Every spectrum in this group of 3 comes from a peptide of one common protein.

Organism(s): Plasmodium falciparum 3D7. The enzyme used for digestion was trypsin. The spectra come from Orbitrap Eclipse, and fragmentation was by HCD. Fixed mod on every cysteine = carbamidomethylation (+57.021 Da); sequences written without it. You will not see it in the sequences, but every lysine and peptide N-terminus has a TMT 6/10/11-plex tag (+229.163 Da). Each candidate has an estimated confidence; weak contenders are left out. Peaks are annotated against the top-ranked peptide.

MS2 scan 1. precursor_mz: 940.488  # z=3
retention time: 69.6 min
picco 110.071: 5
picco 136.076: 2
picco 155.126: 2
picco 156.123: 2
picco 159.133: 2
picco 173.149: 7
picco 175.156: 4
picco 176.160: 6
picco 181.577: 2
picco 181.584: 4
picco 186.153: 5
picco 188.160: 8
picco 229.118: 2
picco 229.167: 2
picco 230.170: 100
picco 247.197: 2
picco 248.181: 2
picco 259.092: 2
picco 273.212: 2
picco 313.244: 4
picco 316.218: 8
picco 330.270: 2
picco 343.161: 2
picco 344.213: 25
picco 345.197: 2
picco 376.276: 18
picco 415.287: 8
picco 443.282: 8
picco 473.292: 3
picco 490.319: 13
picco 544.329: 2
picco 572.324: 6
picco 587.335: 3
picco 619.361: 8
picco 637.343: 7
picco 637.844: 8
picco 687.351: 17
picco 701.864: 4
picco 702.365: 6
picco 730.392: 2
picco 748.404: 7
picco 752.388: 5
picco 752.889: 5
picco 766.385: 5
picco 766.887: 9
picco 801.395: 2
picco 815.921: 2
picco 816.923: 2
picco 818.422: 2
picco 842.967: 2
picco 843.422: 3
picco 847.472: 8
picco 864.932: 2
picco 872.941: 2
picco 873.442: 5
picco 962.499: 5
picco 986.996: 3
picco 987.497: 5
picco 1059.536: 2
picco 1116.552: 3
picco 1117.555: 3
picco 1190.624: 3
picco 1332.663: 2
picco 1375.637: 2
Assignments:
y1 +K	376.276
y2 +N	490.319
y3 +E	619.361
y4 +E	748.404
y5 +V	847.472
y6 +D	962.499
b1 +N	344.213
b2 +V	443.282
b3 +E	572.324
b4 +D	687.351
b5 +N	801.395
b7²⁺ +KD	637.343
b8²⁺ +E	701.864
b9²⁺ +E	766.385
b10²⁺ +V	815.921
b11²⁺ +N	872.941
b13²⁺ +ID	986.996
y2-NH3	473.292
y4-H2O	730.392
a1	316.218
a2	415.287
a3	544.329
int VE	229.118
int EE	259.092
int EVN	343.161
int DNK	587.335
int DNKD	702.365
intact tag	230.170
b7²⁺ 13C	637.844
b9²⁺ 13C	766.887
b13²⁺ 13C	987.497
Sequences that fit:
1) NVEDNKDEEVNIDVEENK 0.99

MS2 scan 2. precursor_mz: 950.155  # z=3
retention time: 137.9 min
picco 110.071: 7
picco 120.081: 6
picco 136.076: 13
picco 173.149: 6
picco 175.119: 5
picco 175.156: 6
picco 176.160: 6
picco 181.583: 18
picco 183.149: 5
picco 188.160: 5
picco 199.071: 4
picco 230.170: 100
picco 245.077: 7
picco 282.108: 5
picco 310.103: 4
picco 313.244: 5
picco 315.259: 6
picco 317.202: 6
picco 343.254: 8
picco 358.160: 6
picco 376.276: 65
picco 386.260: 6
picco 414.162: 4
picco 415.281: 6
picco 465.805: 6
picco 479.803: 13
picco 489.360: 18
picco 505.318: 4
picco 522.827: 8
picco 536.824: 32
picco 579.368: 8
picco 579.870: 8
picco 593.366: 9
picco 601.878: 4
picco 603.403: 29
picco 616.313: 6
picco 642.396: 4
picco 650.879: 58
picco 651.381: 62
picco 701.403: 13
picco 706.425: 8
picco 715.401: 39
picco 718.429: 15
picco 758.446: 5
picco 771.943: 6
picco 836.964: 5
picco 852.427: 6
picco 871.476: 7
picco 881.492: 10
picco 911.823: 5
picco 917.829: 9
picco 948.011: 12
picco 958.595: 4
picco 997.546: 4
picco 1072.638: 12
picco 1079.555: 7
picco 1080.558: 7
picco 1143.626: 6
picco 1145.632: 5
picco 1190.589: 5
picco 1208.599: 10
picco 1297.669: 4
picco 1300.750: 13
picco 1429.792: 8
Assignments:
y1 +K	376.276
y2 +I	489.360
y3 +N	603.403
y4 +D	718.429
y5 +Y	881.492
b1 +I	343.254
b3²⁺ +KE	415.281
b4 +E	958.595
b4²⁺	479.803
b5 +N	1072.638
b5²⁺	536.824
b6²⁺ +I	593.366
b7 +D	1300.750
b7²⁺	650.879
b8 +E	1429.792
b8²⁺	715.401
b9²⁺ +I	771.943
y4-NH3	701.403
y7-H3PO4	1079.555
y8-H3PO4	1208.599
a1	315.259
int DE	245.077
int IDE	358.160
imm. Y	136.076
intact tag	230.170
b7²⁺ 13C	651.381
y7-H3PO4 13C	1080.558
Sequences that fit:
1) IKEENIDEIES[Phospho]EYDNIK 0.99

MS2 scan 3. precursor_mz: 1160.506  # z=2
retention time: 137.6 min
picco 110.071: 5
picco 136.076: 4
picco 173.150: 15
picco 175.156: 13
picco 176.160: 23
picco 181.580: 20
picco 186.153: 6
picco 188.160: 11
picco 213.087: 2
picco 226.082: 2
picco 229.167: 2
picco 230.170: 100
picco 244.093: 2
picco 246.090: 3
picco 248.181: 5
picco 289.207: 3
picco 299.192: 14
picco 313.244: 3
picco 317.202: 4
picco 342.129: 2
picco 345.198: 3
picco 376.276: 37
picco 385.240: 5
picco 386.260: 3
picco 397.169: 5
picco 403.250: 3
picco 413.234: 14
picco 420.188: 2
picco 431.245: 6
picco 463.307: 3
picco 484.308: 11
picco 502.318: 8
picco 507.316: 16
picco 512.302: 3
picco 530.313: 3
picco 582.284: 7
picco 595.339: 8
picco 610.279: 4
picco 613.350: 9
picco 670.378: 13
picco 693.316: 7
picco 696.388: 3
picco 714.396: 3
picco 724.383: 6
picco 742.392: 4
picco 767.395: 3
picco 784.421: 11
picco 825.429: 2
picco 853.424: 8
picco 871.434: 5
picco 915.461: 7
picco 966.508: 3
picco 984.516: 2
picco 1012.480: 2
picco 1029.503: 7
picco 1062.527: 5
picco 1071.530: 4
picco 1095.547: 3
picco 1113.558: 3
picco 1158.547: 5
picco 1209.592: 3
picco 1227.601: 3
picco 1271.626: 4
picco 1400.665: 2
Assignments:
y1 +K	376.276
y2 +M	507.316
y3 +Y	670.378
y4 +N	784.421
y5 +M	915.461
y6 +N	1029.503
y7 +E	1158.547
y8 +L	1271.626
y9 +E	1400.665
b1 +S[Phospho]	397.169
b3 +NV	610.279
y4-NH3	767.395
y6-NH3	1012.480
b2-H3PO4	413.234
b3-H3PO4	512.302
b4-H3PO4	693.316
a3	582.284
imm. Y	136.076
intact tag	230.170
Sequences that fit:
1) S[Phospho]NVT[Phospho]EELENMNYMK 0.99

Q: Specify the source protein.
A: Myosin E, putative (PF3D7_0613900, C6KSY1).